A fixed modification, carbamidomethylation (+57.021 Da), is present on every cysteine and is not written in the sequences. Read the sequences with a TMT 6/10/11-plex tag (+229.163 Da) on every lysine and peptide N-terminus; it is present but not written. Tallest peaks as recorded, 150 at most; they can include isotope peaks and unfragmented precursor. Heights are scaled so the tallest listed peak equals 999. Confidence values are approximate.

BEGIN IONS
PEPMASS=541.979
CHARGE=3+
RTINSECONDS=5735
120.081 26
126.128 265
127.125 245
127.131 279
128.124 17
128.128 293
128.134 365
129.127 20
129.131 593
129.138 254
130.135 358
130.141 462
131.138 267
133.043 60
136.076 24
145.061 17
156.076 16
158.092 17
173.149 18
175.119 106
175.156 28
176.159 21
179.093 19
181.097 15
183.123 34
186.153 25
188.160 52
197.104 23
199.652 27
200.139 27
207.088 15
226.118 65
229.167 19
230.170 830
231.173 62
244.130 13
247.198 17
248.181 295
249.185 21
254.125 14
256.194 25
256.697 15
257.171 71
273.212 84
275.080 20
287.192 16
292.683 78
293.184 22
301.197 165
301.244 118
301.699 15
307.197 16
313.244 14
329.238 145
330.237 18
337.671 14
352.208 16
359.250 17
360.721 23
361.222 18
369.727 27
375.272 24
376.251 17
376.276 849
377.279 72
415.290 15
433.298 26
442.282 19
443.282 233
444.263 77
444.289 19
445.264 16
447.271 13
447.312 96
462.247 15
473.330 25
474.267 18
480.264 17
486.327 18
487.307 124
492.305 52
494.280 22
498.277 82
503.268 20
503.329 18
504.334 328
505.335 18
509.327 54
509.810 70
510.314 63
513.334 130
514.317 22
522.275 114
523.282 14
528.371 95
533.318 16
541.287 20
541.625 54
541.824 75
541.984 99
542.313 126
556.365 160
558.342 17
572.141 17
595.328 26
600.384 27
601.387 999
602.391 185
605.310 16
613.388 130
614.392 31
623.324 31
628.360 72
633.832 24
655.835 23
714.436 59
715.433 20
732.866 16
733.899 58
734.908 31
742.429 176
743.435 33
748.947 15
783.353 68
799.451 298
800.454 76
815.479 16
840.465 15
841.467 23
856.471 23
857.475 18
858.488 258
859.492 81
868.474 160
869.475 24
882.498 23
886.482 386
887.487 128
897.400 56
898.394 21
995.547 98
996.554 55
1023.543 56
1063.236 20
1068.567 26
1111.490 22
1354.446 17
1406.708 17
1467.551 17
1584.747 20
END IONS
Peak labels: y1 +K 376.276, y2 +Q 504.334, y3 +P 601.387, y3^2+ 301.197, y4^2+ +H 369.727, y6 +GS 882.498, y8 +GQ[Deamidated] 1068.567, b1 +V 329.238, b2 +N 443.282, b3 +I 556.365, b4 +G 613.388, b5 +Q[Deamidated] 742.429, b6 +G 799.451, b7 +S 886.482, b8 +H 1023.543, y1-17 359.250, y2-18 486.327, y2-17 487.307, y3-17^2+ 292.683, b7-18 868.474, b8-18^2+ 503.268, a1 301.244, a2 415.290, a3 528.371, a5 714.436, a7 858.488, a8 995.547, int. GS 145.061, int. PQ 226.118, cleaved tag 230.170, reporter 126.128, reporter 127.125, reporter 127.131, reporter 128.124, reporter 128.128, reporter 128.134, reporter 129.127, reporter 129.131, reporter 129.138, reporter 130.135, reporter 130.141, reporter 131.138, cleaved tag iso1 231.173, y3-17^2+ iso1 293.184, y3^2+ iso1 301.699, y1 iso1 377.279, b2 iso1 444.289, y2 iso1 505.335, y3 iso1 602.391, b4 iso1 614.392, a5 iso1 715.433, b5 iso1 743.435, b6 iso1 800.454, a7 iso1 859.492, b7-18 iso1 869.475, b7 iso1 887.487, a8 iso1 996.554
Rank 1: VNIGQ[Deamidated]GSHPQK, firm, 99%
Modified residues: deamidation on Q5 | Elemental formula: C65[13C]8H120N18[15N]2O21 | Explained intensity: 75% | Backbone bonds with an ion: 10 of 10 | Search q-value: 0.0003 | Protein match: Filamin-B (FLNB, O75369) | Taxon: Homo sapiens | Precursor neutral mass: 1622.915 Da

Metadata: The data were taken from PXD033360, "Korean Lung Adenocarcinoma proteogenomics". The sample was taken from Homo sapiens. The protein sample was treated with trypsin for digestion. Mass spectrometer Q Exactive, fragmentation HCD.